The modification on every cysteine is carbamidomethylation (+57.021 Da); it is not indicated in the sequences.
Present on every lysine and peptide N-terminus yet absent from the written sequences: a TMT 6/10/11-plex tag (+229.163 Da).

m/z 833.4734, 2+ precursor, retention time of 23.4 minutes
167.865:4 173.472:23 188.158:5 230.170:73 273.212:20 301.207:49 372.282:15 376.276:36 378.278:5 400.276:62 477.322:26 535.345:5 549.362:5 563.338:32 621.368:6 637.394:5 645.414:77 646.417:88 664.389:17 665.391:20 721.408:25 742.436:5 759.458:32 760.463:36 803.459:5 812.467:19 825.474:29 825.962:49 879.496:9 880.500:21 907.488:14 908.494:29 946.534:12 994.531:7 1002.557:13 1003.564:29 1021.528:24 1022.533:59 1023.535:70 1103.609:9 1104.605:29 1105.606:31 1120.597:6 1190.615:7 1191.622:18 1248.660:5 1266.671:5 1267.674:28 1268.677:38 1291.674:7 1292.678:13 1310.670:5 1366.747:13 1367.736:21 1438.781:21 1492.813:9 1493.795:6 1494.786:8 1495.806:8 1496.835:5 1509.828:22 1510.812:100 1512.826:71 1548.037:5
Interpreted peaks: 376.276 y1 +K; 477.322 y2 +T; 645.414 y4 +PA; 759.458 y5 +N; 1002.557 y7 +GW; 1103.609 y8 +T; 1266.671 y9 +Y; 301.207 b1 +A; 400.276 b2 +V; 563.338 b3 +Y; 664.389 b4 +T; 721.408 b5 +G; 907.488 b6 +W; 1021.528 b7 +N; 742.436 y5-NH3; 1248.660 y9-H2O; 273.212 a1; 372.282 a2; 535.345 a3; 879.496 a6; 230.170 tag ion
Possible peptides:
1) AVYTGWNPATK (very strong)
Precursor mass error: +1.8 ppm; Backbone bonds with an ion: 9 of 10; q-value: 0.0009; Residues whose order the peaks leave open: P8-A9

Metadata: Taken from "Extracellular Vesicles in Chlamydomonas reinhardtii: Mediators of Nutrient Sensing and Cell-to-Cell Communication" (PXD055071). The sample is from Chlamydomonas reinhardtii. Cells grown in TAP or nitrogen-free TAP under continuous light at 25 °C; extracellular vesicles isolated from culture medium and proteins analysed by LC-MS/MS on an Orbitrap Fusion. Sample conditions: material: extracellular vesicles from culture medium. For digestion, trypsin was used. Instrument: Orbitrap Fusion, HCD.